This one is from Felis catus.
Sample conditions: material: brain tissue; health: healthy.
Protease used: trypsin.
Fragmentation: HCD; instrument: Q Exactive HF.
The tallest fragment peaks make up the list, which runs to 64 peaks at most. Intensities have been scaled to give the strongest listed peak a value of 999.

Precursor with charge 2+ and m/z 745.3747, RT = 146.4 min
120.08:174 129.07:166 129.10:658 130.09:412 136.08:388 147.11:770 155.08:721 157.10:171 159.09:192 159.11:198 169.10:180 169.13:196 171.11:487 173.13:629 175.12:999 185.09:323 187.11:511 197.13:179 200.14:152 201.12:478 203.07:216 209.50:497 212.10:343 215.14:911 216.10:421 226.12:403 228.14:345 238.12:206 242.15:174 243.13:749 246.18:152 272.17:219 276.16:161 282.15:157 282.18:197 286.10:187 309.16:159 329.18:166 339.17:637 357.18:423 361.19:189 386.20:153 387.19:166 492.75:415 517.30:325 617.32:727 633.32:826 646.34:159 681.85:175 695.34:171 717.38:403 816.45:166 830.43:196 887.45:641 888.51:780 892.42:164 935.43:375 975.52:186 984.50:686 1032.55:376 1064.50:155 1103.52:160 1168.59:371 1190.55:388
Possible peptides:
  VSLSDGDVAELQEK (prob. 99%)
Modifications: none
Theoretical neutral mass: 1488.7308 Da
Explained intensity: 22%
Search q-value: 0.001
Species: Felis catus
Observed mass: 1488.735 Da
Order not shown by the fragments: V1-S2, D5-D7, L11-Q12
Explained peaks:
120.08 174 ?
129.07 166 ?
129.10 658 y1-H2O
130.09 412 y1-NH3
136.08 388 ?
147.11 770 y1
155.08 721 ?
157.10 171 ?
159.09 192 ?
159.11 198 a2
169.10 180 b2-H2O
169.13 196 ?
171.11 487 ?
173.13 629 ?
175.12 999 ?
185.09 323 ?
187.11 511 b2
197.13 179 ?
200.14 152 ?
201.12 478 ?
203.07 216 ?
209.50 497 ?
212.10 343 ?
215.14 911 ?
216.10 421 ?
226.12 403 ?
228.14 345 ?
238.12 206 ?
242.15 174 ?
243.13 749 ?
246.18 152 ?
272.17 219 ?
276.16 161 y2
282.15 157 ?
282.18 197 b3-H2O
286.10 187 ?
309.16 159 ?
329.18 166 ?
339.17 637 ?
357.18 423 ?
361.19 189 ?
386.20 153 y3-H2O
387.19 166 y3-NH3
492.75 415 ?
517.30 325 y4
617.32 727 ?
633.32 826 ?
646.34 159 y5
681.85 175 ?
695.34 171 ?
717.38 403 y6
816.45 166 y7
830.43 196 ?
887.45 641 ?
888.51 780 ?
892.42 164 ?
935.43 375 ?
975.52 186 ?
984.50 686 ?
1032.55 376 ?
1064.50 155 ?
1103.52 160 y10
1168.59 371 ?
1190.55 388 y11